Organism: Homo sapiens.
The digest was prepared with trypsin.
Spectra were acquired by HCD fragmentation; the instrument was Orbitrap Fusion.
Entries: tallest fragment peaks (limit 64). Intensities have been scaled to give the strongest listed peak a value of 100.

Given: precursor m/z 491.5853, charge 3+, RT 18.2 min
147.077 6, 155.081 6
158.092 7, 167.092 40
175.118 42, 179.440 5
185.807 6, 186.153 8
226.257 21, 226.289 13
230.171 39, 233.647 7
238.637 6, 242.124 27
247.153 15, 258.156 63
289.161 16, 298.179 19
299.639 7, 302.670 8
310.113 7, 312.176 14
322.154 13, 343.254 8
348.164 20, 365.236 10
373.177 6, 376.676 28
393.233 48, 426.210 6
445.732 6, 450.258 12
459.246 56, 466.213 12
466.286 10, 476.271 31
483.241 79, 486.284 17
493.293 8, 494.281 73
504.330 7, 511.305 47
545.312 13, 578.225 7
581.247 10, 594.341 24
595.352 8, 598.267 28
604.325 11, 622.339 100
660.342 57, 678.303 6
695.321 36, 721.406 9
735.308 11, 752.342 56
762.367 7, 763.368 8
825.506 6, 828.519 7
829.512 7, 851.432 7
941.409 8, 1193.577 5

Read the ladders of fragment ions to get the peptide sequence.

Precursor m/z = 491.5853, charge = 3+, neutral mass = 1471.734 Da.

In the y series, reading runs from the C-terminus and begins at water plus a proton (19.018):
y1 175.118: +156.100 = R
y2 289.161: +114.043 = N
y3 483.241: +194.080 = H(+57.02)
y4 598.267: +115.026 = D
y5 695.321: +97.054 = P
y6 752.342: +57.021 = G
Delta (MH+ - last y): 720.40 = residues not identified by this step

Start at 1.007 (a proton) and follow the b series from the N-terminus:
b1 393.233: +392.226 = Y with the terminal +229.16
b2 494.281: +101.048 = T
b3 622.339: +128.058 = Q
b4 721.406: +99.067 = V

Matched to [+229.1629]-YTQVGPDH[+57.0215]NR, 1471.737 Da calc.

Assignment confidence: 90%
Annotation: b3 at 622.339, y3 at 483.241, b2 at 494.281, y6 at 752.342, b1 at 393.233, y1 at 175.118, whole tag at 230.171, y5 at 695.321, b2-H2O at 476.271, y4 at 598.267, y6^2 at 376.676, y3^2 at 242.124, a3 at 594.341, y5^2 at 348.164, y2 at 289.161, y3-NH3 at 466.213, b3-H2O at 604.325, y6-NH3 at 735.308, a1 at 365.236, a2 at 466.286, y4-NH3 at 581.247, b4 at 721.406, y1-NH3 at 158.092, y4^2 at 299.639, int DH[+57.0215] at 310.113, int GP at 155.081, y7^2 at 426.210